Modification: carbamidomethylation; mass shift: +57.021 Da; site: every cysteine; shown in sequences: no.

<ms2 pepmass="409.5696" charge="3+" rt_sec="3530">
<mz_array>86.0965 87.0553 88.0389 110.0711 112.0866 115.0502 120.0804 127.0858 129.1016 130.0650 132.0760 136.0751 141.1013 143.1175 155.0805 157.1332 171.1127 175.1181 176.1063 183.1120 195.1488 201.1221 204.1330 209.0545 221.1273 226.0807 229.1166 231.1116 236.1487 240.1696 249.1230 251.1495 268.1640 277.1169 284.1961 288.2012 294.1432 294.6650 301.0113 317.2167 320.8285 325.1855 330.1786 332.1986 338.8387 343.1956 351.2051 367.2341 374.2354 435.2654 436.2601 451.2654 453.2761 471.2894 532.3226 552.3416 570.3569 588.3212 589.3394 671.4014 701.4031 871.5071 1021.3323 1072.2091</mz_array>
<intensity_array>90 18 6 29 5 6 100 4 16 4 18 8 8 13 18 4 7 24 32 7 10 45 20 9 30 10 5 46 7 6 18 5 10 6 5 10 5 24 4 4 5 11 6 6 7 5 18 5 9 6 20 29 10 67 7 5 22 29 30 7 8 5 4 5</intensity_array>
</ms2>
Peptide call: NQLGLLHYLR - 0.99
Modified residues: none; Theoretical neutral mass: 1225.6931 Da; Precursor mass error: -5.0 ppm; Bonds covered: 6 of 9; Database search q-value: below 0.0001; Source protein: Putative Helicase (NITMOv2_3343, A0A0K2GFK9); Location: 879-888; Measured neutral mass: 1225.687 Da; Stretches of unproven order: N1-L3, G4-L5
Assigned peaks: 86.0965 -> imm(L/I), 87.0553 -> a1, 110.0711 -> imm(H), 112.0866 -> imm(R-NH3), 136.0751 -> imm(Y), 175.1181 -> y1, 226.0807 -> b2-NH3, 284.1961 -> int LGL, 288.2012 -> y2, 294.6650 -> y4++, 351.2051 -> y5++, 436.2601 -> y7++, 451.2654 -> y3, 588.3212 -> y4, 701.4031 -> y5, 871.5071 -> y7

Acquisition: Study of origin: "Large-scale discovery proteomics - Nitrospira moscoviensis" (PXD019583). The specimen is from Nitrospira moscoviensis. Deep discovery proteomics of the nitrite-oxidizing bacterium Nitrospira moscoviensis grown on nitrite in a membrane bioreactor, to confirm expression of a genome-scale metabolic model. A soluble/whole-cell protein digest was split into 8 high pH reversed-phase fractions, and a membrane protein fraction was digested with five protease schemes; each was injected in duplicate. The sample: run type: fraction series; strain: M-1; genome: NZ_CP011801.1; material: cells; medium: NOB mineral salts medium with nitrite; setting: membrane bioreactor, steady state; extract: soluble protein fraction, high pH reversed-phase fractionated; fraction: high pH fraction 6. The digestion used trypsin. The instrument in this experiment was Q Exactive.